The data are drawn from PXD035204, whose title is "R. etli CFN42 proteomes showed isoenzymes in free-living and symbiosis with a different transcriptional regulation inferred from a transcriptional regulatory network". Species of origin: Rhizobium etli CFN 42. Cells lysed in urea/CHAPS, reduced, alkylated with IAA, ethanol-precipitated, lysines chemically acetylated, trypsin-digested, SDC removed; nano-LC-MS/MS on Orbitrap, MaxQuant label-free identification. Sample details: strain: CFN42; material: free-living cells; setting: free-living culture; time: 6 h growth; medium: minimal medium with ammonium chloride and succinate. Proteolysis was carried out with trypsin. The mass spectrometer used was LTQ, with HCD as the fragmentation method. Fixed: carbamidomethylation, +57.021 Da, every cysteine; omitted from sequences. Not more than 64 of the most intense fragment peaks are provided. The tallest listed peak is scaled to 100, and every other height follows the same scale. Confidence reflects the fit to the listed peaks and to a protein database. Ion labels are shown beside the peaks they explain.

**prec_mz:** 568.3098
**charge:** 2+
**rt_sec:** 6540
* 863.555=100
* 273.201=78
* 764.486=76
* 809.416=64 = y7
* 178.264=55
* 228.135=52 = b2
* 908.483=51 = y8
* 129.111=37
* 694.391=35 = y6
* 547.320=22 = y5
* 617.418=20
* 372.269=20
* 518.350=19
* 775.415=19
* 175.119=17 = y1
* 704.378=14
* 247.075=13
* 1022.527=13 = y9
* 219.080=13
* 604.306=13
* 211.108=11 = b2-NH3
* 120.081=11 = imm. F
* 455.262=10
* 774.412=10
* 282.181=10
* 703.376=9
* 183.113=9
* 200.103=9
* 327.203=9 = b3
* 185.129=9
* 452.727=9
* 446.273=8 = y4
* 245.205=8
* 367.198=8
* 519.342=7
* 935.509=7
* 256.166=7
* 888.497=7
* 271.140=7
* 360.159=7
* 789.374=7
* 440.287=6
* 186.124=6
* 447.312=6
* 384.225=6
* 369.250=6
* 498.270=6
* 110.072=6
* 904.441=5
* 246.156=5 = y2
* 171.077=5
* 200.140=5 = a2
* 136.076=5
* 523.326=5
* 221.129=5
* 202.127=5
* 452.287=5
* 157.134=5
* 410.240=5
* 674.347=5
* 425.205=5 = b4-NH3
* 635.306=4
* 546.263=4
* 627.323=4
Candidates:
  LNVDFTTVAR (prob. 0.99)
Molecular formula: C50H82N14O16 | Precursor error: +1.5 ppm | Share of listed intensity explained: 30% | Cleavages seen: 8 of 9
Looks chimeric with: DMLAVSDNLR (2+), giving b2 at 247.075, b3 at 360.159, y5 at 604.306, y6 at 703.376, y7 at 774.412